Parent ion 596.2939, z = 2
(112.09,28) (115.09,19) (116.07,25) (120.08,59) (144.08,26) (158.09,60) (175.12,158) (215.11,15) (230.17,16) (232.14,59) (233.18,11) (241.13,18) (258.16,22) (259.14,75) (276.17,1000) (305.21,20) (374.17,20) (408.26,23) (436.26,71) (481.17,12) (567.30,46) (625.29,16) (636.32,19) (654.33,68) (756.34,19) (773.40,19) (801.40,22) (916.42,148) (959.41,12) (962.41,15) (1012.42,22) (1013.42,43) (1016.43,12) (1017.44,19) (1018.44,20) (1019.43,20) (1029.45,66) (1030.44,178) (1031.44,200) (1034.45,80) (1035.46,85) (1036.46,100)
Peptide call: (tmtpro)-MMSFDTR, 99%
Mods: a TMTpro tag on the N-terminus
Formula: C44[13C]7H83N11[15N]2O15S2
Precursor error: -1.3 ppm
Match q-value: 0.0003
Observed mass: 1190.573 Da
Matched peaks: y1 175.12 | y2 276.17 | y5 625.29 | y6 756.34 | b1 436.26 | b2 567.30 | b3 654.33 | b4 801.40 | b5 916.42 | y1-NH3 158.09 | y2-H2O 258.16 | y2-NH3 259.14 | y3-NH3 374.17 | b3-H2O 636.32 | a1 408.26 | a4 773.40 | int MSFD 481.17 | immonium R-NH3 112.09 | immonium F 120.08 | cleaved tag 305.21

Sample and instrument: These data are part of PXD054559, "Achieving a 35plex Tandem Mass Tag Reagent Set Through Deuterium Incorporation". The sample originates from Homo sapiens. Cell lysis in 8 M urea/EPPS, reduction (TCEP), alkylation (iodoacetamide), chloroform-methanol precipitation, Lys-C/trypsin digestion, TMTpro/TMTproD labelling with bridge channel, pooling, Sep-Pak desalting; Orbitrap Exploris 480 / Eclipse LC-MS/MS. Conditions of this sample: material: cells. Protease used: trypsin. Fragmentation technique: HCD.